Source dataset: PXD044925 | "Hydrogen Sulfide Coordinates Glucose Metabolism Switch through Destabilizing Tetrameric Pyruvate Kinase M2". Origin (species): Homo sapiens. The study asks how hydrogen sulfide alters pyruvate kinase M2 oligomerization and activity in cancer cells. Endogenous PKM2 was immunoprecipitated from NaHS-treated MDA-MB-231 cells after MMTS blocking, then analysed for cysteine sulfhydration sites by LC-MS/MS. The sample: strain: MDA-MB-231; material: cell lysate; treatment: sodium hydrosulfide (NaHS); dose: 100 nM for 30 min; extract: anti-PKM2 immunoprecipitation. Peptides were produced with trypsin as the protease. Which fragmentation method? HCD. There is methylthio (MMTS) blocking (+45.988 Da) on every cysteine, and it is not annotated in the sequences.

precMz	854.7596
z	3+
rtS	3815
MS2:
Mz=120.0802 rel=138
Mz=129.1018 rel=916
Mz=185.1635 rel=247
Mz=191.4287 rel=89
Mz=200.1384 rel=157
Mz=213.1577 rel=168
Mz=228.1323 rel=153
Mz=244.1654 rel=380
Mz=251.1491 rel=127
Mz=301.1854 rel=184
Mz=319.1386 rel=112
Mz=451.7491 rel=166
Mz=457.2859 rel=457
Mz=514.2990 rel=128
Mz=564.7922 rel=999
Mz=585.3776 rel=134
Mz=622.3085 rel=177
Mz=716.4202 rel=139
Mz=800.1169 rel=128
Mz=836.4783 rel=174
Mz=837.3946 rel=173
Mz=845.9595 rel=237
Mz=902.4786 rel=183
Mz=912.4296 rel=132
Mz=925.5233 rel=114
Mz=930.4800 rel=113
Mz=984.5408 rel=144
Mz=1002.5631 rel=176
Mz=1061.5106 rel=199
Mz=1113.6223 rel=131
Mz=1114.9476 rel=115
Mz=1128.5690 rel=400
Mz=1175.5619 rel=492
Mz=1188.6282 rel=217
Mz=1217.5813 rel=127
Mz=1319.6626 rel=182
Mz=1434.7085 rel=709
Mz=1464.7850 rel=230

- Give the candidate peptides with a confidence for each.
  VLIDIREYWMDPEGEMKPGRK - very likely, 90%

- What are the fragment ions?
  y1-H2O = 129.1018, a2 = 185.1635, b2 = 213.1577, y8++ = 451.7491, y4 = 457.2859, y10++ = 564.7922, y5 = 585.3776, y11++ = 622.3085, y6 = 716.4202, y8 = 902.4786, b8-H2O = 984.5408, b8 = 1002.5631, y17++ = 1061.5106, y10 = 1128.5690, y19++ = 1175.5619, b9 = 1188.6282, b10 = 1319.6626, b11 = 1434.7085

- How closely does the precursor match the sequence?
  m/z calculated: 854.7663. Resulting error: -7.8 ppm.